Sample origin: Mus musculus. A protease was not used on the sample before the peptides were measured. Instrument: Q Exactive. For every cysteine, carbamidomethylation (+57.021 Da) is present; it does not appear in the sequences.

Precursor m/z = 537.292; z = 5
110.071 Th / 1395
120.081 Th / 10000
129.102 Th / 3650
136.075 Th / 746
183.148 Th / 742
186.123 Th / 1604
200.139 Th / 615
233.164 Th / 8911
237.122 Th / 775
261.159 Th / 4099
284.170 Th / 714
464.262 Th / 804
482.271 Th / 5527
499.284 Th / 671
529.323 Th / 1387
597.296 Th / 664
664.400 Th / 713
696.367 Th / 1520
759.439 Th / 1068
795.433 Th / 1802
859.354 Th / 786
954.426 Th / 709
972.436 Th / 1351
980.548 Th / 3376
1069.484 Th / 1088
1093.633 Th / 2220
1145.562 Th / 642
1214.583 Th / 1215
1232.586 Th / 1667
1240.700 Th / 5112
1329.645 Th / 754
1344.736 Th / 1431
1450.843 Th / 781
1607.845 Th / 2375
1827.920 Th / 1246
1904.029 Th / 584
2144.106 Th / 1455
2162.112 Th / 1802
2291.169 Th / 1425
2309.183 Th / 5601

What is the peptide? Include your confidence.
FIIFEEHTQSPIFLGKVVDPTHK
Probability: 99%
Runners-up: none found

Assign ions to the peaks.
immonium H = 110.071, immonium F = 120.081, y1-H2O = 129.102, int GK = 186.123, a2 = 233.164, b2 = 261.159, y2 = 284.170, y4-H2O = 464.262, y4 = 482.271, y5 = 597.296, y6 = 696.367, y7 = 795.433, y9 = 980.548, y10 = 1093.633, b9 = 1145.562, b10-H2O = 1214.583, b10 = 1232.586, y11 = 1240.700, b11 = 1329.645, y13 = 1450.843, y17 = 1904.029, y19-H2O = 2144.106, y19 = 2162.112, y20-H2O = 2291.169, y20 = 2309.183

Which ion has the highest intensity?
Peak m/z 120.081 -> immonium F: the immonium ion of phenylalanine.

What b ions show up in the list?
b2, b9, b10 and b11.